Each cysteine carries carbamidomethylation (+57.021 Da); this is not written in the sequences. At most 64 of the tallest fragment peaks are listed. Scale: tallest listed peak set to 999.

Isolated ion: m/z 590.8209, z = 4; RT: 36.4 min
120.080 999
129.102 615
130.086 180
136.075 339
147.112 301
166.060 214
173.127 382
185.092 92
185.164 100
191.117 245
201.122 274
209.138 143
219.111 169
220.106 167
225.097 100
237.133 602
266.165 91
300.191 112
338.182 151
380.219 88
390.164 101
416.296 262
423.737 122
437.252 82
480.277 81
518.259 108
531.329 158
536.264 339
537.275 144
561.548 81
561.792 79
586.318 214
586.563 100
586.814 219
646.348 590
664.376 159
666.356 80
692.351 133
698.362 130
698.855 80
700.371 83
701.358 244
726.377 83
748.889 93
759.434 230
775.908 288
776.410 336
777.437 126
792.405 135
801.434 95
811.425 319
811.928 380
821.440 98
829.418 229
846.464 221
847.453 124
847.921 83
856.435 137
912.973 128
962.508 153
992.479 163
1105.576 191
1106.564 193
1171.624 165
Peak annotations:
* 147.112 = y(1) +K
* 416.296 = y(3) +LR
* 531.329 = y(4) +D
* 266.165 = y(4)²⁺
* 646.348 = y(5) +D
* 759.434 = y(6) +L
* 380.219 = y(6)²⁺
* 846.464 = y(7) +S
* 423.737 = y(7)²⁺
* 480.277 = y(8)²⁺ +I
* 1171.624 = y(10) +PD
* 586.318 = y(10)²⁺
* 698.362 = y(12)²⁺ +HS
* 856.435 = y(15)²⁺ +STQ
* 912.973 = y(16)²⁺ +I
* 962.508 = y(17)²⁺ +V
* 237.133 = b(2) +VH
* 338.182 = b(3) +T
* 437.252 = b(4) +V
* 701.358 = b(13)²⁺
* 129.102 = y(1)-H2O
* 130.086 = y(1)-NH3
* 847.921 = y(15)-NH3²⁺
* 692.351 = b(13)-H2O²⁺
* 748.889 = b(14)-H2O²⁺
* 792.405 = b(15)-H2O²⁺
* 209.138 = a(2)
* 586.563 = precursor-NH3⁴⁺
* 173.127 = internal TV-CO
* 185.092 = internal SP
* 201.122 = internal TV
* 225.097 = internal HS
* 300.191 = internal TVV
* 586.814 = precursor-NH3⁴⁺ iso1
Best match: VHTVVISTQHSPDISLDDLRK [99%]
Modifications: none
Formula: C102H170N30O34
Mass error: +2.1 ppm
Observed mass: 2359.254 Da

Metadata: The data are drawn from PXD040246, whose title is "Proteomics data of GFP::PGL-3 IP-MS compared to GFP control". The sample originates from Caenorhabditis elegans. Sample conditions: material: embryos; treatment: heat stress (26 °C); extract: GFP-Trap immunoprecipitation. Protease used: trypsin. MS/MS on Orbitrap Exploris 480, fragmentation by HCD.